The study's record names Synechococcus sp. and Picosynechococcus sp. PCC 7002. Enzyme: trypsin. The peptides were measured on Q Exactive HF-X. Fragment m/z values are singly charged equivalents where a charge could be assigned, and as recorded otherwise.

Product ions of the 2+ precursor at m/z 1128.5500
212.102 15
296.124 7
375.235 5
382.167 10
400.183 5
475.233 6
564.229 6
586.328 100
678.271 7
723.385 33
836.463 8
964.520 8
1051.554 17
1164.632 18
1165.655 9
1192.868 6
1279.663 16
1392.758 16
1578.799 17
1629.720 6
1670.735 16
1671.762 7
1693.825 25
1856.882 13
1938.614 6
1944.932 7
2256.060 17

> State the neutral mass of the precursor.
M = (m/z − 1.00728) × 2 = 2255.085 Da.

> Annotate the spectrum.
m/z 212.10: b2
m/z 296.12: b3-NH3
m/z 375.24: y3
m/z 382.17: b4-H2O
m/z 400.18: b4
m/z 586.33: y5
m/z 678.27: b6
m/z 723.39: y6
m/z 836.46: y7
m/z 964.52: y8
m/z 1051.55: y9
m/z 1164.63: y10
m/z 1279.66: y11
m/z 1392.76: y12
m/z 1578.80: y14
m/z 1670.74: b15
m/z 1693.83: y15
m/z 1856.88: y16
m/z 2256.06: p

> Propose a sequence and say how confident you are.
{"NPTSYDGELDLSQLHPNTVR": 0.99}

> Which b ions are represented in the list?
b2, b4, b6 and b15.

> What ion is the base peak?
The ion observed at m/z 586.328 is y5. It represents the last 5 residues (PNTVR), charge 1+.